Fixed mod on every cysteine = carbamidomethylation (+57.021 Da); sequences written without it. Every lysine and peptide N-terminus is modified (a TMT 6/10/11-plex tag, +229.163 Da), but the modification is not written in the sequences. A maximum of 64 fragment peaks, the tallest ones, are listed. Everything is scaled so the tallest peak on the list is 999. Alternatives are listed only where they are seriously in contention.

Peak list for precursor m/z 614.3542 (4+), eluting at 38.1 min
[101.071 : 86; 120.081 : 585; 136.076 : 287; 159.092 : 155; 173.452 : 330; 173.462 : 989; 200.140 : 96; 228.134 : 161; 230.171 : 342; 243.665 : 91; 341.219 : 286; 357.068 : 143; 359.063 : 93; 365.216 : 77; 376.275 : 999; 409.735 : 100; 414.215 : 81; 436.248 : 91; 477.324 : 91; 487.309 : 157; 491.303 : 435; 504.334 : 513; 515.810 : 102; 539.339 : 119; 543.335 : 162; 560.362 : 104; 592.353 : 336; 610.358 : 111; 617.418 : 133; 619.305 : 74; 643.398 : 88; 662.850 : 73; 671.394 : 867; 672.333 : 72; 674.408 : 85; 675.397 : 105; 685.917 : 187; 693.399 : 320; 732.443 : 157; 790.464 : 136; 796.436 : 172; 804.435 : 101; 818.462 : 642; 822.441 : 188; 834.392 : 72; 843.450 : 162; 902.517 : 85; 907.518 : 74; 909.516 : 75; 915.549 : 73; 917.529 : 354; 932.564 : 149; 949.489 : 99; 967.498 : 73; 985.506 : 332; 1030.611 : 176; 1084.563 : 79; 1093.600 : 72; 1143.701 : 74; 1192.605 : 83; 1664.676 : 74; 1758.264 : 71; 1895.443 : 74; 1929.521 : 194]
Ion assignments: {"101.071": "Imm-Q", "120.081": "Imm-F", "136.076": "Imm-Y", "200.140": "internal LN-CO", "228.134": "internal LN", "230.171": "whole tag", "341.219": "internal LLN", "376.275": "y1", "491.303": "y2", "543.335": "b3", "592.353": "y3", "643.398": "a4", "671.394": "b4", "675.397": "y4-H2O", "693.399": "y4", "790.464": "a5", "804.435": "y5-H2O", "818.462": "b5", "822.441": "y5", "917.529": "b6", "967.498": "y6-H2O", "985.506": "y6", "1030.611": "b7", "1084.563": "y7", "1143.701": "b8"}
Best candidate: LAEQFVLLNLVYETTDK
Estimated confidence: 99%
Modified residues: only the fixed ones | Monoisotopic mass: 2453.3823 Da | Precursor mass error: +2.2 ppm | Bond coverage: 13 of 16 | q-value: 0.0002 | Source protein: Anterior gradient protein 2 homolog (AGR2, O95994) | Location: 100-116 | Protein's organism: Homo sapiens | Precursor neutral mass: 2453.388 Da | Residues the ladder does not order: L1-E3, N9-L10

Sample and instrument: Sample origin: Homo sapiens. Experimental condition: material: sperm from semen; clinical group: normal. Proteolysis: trypsin. The mass spectrometer used was Orbitrap Fusion, with HCD as the fragmentation method.